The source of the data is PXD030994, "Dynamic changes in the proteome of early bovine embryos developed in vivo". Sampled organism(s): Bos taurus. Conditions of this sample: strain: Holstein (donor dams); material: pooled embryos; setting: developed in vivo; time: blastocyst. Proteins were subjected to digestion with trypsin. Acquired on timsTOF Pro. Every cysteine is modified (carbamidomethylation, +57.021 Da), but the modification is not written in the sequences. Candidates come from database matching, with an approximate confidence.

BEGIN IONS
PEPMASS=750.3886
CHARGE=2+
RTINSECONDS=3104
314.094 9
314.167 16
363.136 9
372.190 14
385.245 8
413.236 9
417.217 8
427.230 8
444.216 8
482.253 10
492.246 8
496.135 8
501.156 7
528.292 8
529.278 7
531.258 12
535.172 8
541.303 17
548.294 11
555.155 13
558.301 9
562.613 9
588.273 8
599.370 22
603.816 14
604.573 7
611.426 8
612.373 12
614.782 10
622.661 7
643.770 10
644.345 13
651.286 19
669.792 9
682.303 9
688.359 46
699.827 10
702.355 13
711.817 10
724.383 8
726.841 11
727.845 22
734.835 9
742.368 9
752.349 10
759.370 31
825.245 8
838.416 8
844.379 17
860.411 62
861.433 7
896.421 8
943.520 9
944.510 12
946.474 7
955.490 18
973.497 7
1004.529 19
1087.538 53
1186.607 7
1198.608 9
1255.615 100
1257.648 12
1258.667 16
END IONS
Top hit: LEAVNITDLNQNR 0.99
Modifications: none; Elemental formula: C62H106N20O23; Monoisotopic mass: 1498.7740 Da; Explained intensity: 29%; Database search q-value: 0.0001; Observed mass: 1498.763 Da; Order not shown by the fragments: L1-E2, Q11-R13
Peak identities:
y7 860.411
y9 1087.538
y6 759.370
y8-H2O 955.490
b3 314.167
y5 644.345
y4 531.258
y11 1257.648
b4 413.236
b7-NH3 724.383
y3 417.217
b8-H2O 838.416
y10 1186.607
y8 973.497